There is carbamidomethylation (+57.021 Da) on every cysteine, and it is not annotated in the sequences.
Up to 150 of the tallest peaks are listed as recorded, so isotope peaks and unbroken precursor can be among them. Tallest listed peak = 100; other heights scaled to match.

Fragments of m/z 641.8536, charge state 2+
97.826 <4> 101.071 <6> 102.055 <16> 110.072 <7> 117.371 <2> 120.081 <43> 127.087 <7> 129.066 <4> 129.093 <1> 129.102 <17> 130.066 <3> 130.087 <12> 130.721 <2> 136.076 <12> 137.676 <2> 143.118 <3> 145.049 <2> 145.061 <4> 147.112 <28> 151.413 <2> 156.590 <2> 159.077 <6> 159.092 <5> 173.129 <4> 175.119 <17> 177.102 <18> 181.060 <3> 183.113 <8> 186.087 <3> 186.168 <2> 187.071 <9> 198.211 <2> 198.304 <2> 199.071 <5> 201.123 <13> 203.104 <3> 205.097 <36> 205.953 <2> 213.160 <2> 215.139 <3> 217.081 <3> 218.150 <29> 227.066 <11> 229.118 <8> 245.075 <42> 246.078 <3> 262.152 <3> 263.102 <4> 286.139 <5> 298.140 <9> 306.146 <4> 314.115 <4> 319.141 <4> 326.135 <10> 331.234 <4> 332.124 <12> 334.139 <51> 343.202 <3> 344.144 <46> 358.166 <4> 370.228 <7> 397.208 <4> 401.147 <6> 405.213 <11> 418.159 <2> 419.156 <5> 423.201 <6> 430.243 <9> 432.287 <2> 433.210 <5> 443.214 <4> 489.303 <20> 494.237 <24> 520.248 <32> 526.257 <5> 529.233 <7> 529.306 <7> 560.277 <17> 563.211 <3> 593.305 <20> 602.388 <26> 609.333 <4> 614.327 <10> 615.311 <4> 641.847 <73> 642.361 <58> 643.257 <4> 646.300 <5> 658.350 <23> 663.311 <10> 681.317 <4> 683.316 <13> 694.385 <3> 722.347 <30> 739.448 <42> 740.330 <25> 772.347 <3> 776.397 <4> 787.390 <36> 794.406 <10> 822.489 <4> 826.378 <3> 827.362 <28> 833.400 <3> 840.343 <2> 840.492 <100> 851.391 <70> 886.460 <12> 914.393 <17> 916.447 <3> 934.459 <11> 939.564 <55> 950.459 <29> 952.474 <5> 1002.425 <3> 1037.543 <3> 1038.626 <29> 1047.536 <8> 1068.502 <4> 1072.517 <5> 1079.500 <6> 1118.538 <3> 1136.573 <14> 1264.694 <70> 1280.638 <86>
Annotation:
147.11	y1
218.15	y2
331.23	y3
432.29	y4
489.30	y5
602.39	y6
739.45	y7
370.23	y7^2+
840.49	y8
939.56	y9
1038.63	y10
245.08	b2
344.14	b3
443.21	b4
681.32	b6
794.41	b7
952.47	b9
1136.57	b11
129.10	y1-H2O
130.09	y1-NH3
201.12	y2-NH3
822.49	y8-H2O
227.07	b2-H2O
326.14	b3-H2O
526.26	b5-H2O
663.31	b6-H2O
776.40	b7-H2O
833.40	b8-H2O
934.46	b9-H2O
1047.54	b10-H2O
102.06	a1
217.08	a2
110.07	immonium H
246.08	b2 isotope
Call: EDVVTHLGTIAK
ID confidence: 99%
Also possible: none
Modifications: none | Molecular formula: C56H95N15O19 | Mass error: -0.2 ppm | Intensity explained: 35% | Cleavages seen: 10 of 11 | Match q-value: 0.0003 | Source protein: Chaperone protein HtpG (htpG, Q9I3C5) | Position in protein: 91-102 | Species: Pseudomonas aeruginosa | Residues whose order the peaks leave open: E1-D2

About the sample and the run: Source organism: Pseudomonas aeruginosa BWHPSA046. enzyme=trypsin. Source instrument: Q Exactive Plus. Multiply charged fragments may be listed at their singly charged m/z, since the data were charge-deconvoluted.